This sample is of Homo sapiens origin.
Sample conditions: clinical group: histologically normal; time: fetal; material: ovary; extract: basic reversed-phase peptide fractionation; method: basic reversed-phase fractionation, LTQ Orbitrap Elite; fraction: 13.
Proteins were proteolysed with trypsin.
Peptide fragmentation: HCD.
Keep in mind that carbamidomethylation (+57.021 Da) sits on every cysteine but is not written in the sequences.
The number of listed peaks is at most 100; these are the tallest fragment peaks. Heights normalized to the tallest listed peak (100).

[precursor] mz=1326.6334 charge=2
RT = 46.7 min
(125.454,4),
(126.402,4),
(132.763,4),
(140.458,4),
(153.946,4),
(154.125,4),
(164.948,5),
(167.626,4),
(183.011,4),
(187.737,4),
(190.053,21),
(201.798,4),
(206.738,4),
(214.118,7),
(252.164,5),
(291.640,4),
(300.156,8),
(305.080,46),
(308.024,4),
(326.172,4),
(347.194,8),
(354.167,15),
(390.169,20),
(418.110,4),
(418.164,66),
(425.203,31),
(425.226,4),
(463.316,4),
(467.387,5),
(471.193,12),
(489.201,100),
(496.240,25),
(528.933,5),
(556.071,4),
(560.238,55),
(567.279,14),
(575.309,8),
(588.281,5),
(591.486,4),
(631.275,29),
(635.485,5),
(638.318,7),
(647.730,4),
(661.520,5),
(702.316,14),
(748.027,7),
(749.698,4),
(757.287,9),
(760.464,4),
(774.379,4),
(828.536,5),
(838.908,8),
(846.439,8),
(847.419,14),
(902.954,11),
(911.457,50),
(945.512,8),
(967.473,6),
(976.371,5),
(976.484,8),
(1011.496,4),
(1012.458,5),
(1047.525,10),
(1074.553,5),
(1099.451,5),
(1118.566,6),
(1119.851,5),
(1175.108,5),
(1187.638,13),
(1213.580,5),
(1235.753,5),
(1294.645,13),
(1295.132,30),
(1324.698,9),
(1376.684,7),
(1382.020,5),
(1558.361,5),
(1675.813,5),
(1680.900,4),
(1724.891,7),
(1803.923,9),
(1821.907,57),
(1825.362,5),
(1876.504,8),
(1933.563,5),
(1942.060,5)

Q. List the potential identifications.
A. (ac)-M(ox)DLAAAAEPGAGSQHLEVRDEVAEK - confident

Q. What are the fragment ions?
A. 190.05 -> b1+; 214.12 -> internal-AAA; 300.16 -> internal-DLA; 305.08 -> b2+; 347.19 -> y3+; 354.17 -> b3-CH4SO+; 390.17 -> a3+; 418.16 -> b3+; 425.20 -> b4-CH4SO+; 471.19 -> b4-H2O+; 489.20 -> b4+; 496.24 -> b5-CH4SO+; 560.24 -> b5+; 567.28 -> b6-CH4SO+; 575.31 -> y5+; 631.28 -> b6+; 638.32 -> b7-CH4SO+; 702.32 -> b7+; 846.44 -> y7+; 911.46 -> y17++; 967.47 -> y18-NH3++; 1011.50 -> y19++; 1821.91 -> y17+

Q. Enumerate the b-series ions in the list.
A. b1, b2, b3, b4, b5, b6 and b7.

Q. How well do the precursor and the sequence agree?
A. Theory gives m/z 1326.6321; the error is then +1.0 ppm.

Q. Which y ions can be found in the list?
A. y3, y5, y7, y17 and y19.